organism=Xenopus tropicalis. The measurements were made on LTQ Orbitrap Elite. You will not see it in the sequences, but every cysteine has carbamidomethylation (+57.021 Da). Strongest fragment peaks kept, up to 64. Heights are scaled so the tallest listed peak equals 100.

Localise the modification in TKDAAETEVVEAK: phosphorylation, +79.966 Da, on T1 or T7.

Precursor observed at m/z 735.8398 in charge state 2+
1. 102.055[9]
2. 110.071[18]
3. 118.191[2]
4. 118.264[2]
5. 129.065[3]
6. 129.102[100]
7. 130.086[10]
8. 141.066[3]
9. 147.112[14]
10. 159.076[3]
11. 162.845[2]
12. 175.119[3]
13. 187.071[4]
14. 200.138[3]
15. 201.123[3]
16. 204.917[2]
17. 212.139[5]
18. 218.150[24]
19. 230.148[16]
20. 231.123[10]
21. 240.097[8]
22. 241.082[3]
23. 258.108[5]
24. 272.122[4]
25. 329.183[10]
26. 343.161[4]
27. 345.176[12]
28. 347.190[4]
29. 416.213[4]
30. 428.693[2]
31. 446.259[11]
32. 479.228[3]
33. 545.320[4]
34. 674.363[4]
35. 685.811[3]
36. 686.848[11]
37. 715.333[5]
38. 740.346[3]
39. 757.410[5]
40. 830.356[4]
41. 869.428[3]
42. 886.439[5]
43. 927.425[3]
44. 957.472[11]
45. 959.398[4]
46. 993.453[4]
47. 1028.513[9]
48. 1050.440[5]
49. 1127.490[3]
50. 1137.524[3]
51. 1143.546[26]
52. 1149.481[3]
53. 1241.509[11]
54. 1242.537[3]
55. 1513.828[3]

The residue carrying it is T7: TKDAAET(+79.97)EVVEAK. Agreement with b2 at 230.148, b3 at 345.176 and y11 at 1241.509 is found for T7 but not for T1.

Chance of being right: 99%
Annotated peaks: y1 at 147.112 | y2 at 218.150 | y3 at 347.190 | y4 at 446.259 | y5 at 545.320 | y6 at 674.363 | y11 at 1241.509 | b2 at 230.148 | b3 at 345.176 | b4 at 416.213 | y1-H2O at 129.102 | y1-NH3 at 130.086 | y2-H2O at 200.138 | y2-NH3 at 201.123 | y3-H2O at 329.183 | y7-H3PO4 at 757.410 | y8-H3PO4 at 886.439 | y9-H3PO4 at 957.472 | y10-H3PO4 at 1028.513 | y11-H3PO4 at 1143.546 | b2-H2O at 212.139 | b9-H3PO4 at 927.425 | precursor-H3PO4^2+ at 686.848 | internal DA-CO at 159.076 | internal DA at 187.071 | internal DAA at 258.108 | internal AAE at 272.122 | Imm-E at 102.055